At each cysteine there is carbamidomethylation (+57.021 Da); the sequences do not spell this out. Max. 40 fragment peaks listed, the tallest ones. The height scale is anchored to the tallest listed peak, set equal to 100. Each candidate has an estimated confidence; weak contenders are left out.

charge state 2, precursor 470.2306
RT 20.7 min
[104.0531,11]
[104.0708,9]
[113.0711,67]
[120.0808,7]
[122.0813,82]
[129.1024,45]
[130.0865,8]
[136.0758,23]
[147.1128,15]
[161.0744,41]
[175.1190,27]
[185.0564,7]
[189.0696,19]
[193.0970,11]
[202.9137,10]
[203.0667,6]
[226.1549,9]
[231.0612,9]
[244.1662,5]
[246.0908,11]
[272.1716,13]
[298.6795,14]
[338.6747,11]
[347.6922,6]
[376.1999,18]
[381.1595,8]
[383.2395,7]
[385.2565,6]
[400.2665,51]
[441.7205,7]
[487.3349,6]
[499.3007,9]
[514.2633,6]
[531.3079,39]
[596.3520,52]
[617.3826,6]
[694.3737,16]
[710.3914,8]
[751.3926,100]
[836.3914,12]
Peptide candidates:
#1 GMGYMPKR: 99%
Modifications: none; Chemical formula: C40H66N12O10S2; Precursor mass error: +0.0 ppm; Intensity explained: 47%; Bond coverage: 6 of 7; Order not fixed by the main ion series: P6-K7
Marked peaks:
[104.0531,11] (M immonium)
[104.0708,9] (?)
[113.0711,67] (?)
[120.0808,7] (?)
[122.0813,82] (?)
[129.1024,45] (?)
[130.0865,8] (?)
[136.0758,23] (Y immonium)
[147.1128,15] (?)
[161.0744,41] (a2)
[175.1190,27] (y1)
[185.0564,7] (?)
[189.0696,19] (b2)
[193.0970,11] (?)
[202.9137,10] (?)
[203.0667,6] (?)
[226.1549,9] (internal-PK)
[231.0612,9] (?)
[244.1662,5] (?)
[246.0908,11] (b3)
[272.1716,13] (?)
[298.6795,14] (?)
[338.6747,11] (?)
[347.6922,6] (y5++)
[376.1999,18] (y6++)
[381.1595,8] (?)
[383.2395,7] (y3-NH3)
[385.2565,6] (?)
[400.2665,51] (y3)
[441.7205,7] (y7++)
[487.3349,6] (?)
[499.3007,9] (?)
[514.2633,6] (?)
[531.3079,39] (y4)
[596.3520,52] (?)
[617.3826,6] (?)
[694.3737,16] (y5)
[710.3914,8] (?)
[751.3926,100] (y6)
[836.3914,12] (?)

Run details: Species sampled: Homo sapiens. Tissue homogenised in OFFGel buffer (urea, thiourea, DTT); 2 mg protein OFFGel fractionated (pH 3-10, 12 fractions); acetone precipitation, reduction, alkylation, trypsin digestion, stage-tip cleanup; 120 min acetonitrile gradient on Q Exactive, DDA. The sample: run type: fraction series; material: ureter tissue; clinical group: healthy; extract: whole tissue protein extract, OFFGel isoelectric focusing prefractionation, tryptic digest; method: Q Exactive, 120 min reversed-phase gradient, DDA; fraction: OFFGel fraction 6. Enzymatic digestion was performed using trypsin. Ions fragmented via HCD.